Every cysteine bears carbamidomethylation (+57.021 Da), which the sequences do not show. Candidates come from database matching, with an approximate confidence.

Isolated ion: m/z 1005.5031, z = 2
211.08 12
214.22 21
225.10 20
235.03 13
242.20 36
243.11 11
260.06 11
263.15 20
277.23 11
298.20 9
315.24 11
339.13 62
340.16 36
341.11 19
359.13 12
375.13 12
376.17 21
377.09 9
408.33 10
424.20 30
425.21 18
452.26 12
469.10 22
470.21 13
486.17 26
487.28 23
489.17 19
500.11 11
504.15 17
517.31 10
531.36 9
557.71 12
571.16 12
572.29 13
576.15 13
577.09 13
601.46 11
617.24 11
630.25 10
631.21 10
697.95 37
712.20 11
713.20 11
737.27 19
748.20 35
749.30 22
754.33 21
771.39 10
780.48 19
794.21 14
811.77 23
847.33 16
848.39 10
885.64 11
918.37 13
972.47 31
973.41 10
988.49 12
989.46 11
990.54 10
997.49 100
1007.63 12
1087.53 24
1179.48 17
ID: [Gln->pyro-Glu]-QLNIPLEETAAVGDSLNDK
Confidence: secure
Runners-up: -
Modifications: cyclisation to pyroglutamate on the N-terminus; Elemental formula: C86H140N22O33; Mass error: -1.8 ppm; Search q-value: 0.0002; Observed mass: 2008.992 Da; Residues the ladder does not order: Q1-L2, P5-T9, G13-D14, N17-K19
Matched peaks:
211.08 12 none
214.22 21 none
225.10 20 b2
235.03 13 none
242.20 36 none
243.11 11 none
260.06 11 none
263.15 20 none
277.23 11 none
298.20 9 none
315.24 11 none
339.13 62 b3
340.16 36 none
341.11 19 none
359.13 12 y3-NH3
375.13 12 none
376.17 21 y3
377.09 9 none
408.33 10 none
424.20 30 a4
425.21 18 none
452.26 12 b4
469.10 22 none
470.21 13 none
486.17 26 none
487.28 23 none
489.17 19 y4
500.11 11 none
504.15 17 none
517.31 10 none
531.36 9 none
557.71 12 none
571.16 12 none
572.29 13 none
576.15 13 y5
577.09 13 none
601.46 11 none
617.24 11 none
630.25 10 none
631.21 10 none
697.95 37 none
712.20 11 none
713.20 11 none
737.27 19 none
748.20 35 y7
749.30 22 y7 isotope
754.33 21 none
771.39 10 none
780.48 19 none
794.21 14 none
811.77 23 none
847.33 16 y8
848.39 10 y8 isotope
885.64 11 none
918.37 13 y9
972.47 31 y10-NH3
973.41 10 y10-NH3 isotope
988.49 12 none
989.46 11 y10
990.54 10 none
997.49 100 none
1007.63 12 none
1087.53 24 none
1179.48 17 none

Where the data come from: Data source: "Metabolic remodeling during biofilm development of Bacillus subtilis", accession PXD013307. In terms of species, the sample is from Bacillus subtilis subsp. subtilis NCIB 3610 = ATCC 6051 = DSM 10. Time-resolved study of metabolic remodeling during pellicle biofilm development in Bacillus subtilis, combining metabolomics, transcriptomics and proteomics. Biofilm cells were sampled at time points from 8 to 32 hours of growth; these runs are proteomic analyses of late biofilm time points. Recorded for this sample: strain: NCIB 3610; material: pellicle biofilm cells; time: 28 h. The proteins had been digested by trypsin. The data were collected using HCD fragmentation. Fragments were measured at unit resolution, so match them within 0.5 m/z.